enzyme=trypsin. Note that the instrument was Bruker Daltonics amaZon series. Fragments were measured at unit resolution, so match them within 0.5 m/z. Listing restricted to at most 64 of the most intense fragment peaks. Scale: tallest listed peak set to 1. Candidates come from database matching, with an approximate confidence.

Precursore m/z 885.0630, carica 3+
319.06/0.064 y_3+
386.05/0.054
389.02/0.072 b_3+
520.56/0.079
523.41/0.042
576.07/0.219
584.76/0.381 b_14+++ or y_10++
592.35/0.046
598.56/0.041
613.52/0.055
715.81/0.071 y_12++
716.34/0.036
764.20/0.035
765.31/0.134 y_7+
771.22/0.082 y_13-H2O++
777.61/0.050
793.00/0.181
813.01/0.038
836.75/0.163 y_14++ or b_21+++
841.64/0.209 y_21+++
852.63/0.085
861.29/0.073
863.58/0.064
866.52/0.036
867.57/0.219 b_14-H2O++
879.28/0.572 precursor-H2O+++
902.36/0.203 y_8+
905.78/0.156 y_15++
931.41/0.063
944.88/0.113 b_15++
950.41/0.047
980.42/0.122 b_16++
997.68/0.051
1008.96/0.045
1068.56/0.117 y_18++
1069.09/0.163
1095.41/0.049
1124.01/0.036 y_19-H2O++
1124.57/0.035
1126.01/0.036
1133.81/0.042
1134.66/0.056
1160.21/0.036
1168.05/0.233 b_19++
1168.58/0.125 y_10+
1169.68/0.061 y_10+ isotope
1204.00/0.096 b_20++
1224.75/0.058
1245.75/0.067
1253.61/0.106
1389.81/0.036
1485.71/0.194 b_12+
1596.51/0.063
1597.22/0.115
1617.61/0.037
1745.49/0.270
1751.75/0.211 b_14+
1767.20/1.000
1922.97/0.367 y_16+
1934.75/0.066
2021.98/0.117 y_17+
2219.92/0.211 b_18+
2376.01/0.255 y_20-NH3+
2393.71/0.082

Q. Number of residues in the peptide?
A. Residues: 22.

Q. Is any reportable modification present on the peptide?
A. No, nothing to report.

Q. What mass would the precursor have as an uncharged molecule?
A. 2652.167 Da = 3 × (m/z − 1.00728).

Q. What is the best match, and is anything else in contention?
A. MEQENVIHIEFDEHHAMEDATK, very high, 99%

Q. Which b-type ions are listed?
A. b3, b12, b14, b15, b16, b18, b19 and b20.

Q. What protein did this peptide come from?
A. Carbon monoxide dehydrogenase (cdhA1, A0A975BHE3), residues 386 to 407.

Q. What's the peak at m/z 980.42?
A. The signal at m/z 980.42 is annotated b_16++: the first 16 residues (MEQENVIHIEFDEHHA), charge 2+.